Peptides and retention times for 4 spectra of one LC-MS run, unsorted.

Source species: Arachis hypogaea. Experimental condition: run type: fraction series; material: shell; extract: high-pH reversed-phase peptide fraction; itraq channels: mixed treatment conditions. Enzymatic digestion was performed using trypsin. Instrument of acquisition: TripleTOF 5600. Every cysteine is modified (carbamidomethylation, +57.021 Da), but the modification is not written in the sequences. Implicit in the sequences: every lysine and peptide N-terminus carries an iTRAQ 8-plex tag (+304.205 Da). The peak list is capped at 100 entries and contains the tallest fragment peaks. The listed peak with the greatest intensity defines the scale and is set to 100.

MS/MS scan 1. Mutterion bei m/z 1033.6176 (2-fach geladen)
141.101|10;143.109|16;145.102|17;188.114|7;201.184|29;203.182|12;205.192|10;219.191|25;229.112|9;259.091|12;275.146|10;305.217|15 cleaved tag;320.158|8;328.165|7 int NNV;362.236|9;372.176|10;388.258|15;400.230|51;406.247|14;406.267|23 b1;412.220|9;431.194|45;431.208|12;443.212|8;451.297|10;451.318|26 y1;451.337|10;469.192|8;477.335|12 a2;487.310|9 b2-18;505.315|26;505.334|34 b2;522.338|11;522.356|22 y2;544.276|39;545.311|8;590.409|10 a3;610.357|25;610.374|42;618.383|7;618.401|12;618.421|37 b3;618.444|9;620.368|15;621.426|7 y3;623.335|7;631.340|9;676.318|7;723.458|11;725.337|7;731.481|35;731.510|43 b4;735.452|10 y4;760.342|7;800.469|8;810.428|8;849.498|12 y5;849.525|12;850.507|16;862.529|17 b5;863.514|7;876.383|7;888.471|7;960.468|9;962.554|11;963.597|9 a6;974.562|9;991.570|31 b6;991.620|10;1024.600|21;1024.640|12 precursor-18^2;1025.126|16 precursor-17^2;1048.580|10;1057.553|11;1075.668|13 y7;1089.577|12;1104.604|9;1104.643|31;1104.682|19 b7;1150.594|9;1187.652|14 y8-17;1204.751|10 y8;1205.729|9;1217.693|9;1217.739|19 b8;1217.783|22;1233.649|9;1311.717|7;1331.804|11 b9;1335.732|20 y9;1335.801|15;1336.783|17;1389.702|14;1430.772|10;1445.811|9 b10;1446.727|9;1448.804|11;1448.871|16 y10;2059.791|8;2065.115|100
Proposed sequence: TVLIMELINNVAK
Probability correct: 99%
Recorded at 59.8 min

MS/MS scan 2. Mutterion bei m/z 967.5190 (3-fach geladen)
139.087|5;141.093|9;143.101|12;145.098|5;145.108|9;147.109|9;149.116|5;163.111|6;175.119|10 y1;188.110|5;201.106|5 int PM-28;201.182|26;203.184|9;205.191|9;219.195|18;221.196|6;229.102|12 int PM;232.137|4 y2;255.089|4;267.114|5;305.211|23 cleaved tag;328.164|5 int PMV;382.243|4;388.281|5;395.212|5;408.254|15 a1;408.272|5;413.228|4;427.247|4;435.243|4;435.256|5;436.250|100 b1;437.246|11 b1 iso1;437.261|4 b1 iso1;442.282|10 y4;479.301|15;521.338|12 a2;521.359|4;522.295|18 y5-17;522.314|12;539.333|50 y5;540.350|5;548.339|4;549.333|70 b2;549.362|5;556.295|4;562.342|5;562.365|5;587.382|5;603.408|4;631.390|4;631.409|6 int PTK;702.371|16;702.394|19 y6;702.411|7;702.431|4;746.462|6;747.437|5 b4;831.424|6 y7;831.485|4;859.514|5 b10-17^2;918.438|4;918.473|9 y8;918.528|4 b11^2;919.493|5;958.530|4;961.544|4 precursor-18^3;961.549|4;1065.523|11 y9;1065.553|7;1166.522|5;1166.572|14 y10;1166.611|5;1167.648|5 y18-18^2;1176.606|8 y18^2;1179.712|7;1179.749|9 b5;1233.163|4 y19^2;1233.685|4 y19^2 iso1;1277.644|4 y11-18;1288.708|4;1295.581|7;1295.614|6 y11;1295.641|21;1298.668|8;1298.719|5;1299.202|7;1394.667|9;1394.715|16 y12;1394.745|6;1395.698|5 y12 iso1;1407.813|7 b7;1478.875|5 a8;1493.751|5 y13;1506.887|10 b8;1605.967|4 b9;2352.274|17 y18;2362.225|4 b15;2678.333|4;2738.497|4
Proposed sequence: MIPTKPMVVETFSEYPPLGR
Probability correct: 99%
Recorded at 41.3 min

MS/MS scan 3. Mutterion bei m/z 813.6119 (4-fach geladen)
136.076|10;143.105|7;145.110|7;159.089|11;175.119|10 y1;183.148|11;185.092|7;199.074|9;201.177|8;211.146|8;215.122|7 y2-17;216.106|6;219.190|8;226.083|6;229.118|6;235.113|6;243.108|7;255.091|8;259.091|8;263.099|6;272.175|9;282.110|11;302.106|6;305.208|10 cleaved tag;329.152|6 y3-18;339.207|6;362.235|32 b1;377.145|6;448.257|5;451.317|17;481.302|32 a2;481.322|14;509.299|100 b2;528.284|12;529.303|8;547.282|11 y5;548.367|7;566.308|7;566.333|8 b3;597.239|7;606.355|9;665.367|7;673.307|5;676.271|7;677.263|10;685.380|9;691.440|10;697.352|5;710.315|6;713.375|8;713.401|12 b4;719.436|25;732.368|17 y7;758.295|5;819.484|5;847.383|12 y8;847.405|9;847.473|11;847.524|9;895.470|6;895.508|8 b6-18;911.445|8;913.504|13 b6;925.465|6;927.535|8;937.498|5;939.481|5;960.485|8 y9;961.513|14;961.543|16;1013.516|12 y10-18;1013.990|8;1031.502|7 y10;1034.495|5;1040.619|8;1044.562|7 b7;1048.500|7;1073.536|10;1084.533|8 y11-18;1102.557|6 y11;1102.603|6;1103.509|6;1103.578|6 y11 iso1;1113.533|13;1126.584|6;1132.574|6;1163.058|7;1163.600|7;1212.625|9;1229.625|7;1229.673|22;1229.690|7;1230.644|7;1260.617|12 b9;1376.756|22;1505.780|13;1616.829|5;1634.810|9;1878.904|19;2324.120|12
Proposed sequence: GFGFVTMTDESEMNDAIAALDGQSLDGR
Probability correct: 99%
Recorded at 52.1 min

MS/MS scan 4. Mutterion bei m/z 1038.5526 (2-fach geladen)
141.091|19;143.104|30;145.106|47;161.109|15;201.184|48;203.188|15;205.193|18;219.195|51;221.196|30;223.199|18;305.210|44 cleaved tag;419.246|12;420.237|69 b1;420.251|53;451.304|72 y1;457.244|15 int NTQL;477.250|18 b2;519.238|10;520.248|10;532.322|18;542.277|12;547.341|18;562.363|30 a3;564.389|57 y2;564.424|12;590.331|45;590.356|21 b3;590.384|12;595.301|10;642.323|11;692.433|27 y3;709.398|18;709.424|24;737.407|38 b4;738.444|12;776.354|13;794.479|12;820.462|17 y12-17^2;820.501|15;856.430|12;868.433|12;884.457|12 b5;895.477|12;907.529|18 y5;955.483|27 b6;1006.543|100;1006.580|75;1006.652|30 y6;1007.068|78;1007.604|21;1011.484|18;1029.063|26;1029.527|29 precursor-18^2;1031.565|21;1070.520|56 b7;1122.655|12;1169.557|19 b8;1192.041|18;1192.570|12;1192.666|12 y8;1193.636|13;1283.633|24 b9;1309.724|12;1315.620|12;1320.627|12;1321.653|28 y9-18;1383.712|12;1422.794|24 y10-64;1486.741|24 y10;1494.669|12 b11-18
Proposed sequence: DGLFM(+15.99)ADVNTQLK
Probability correct: 99%
Recorded at 24.7 min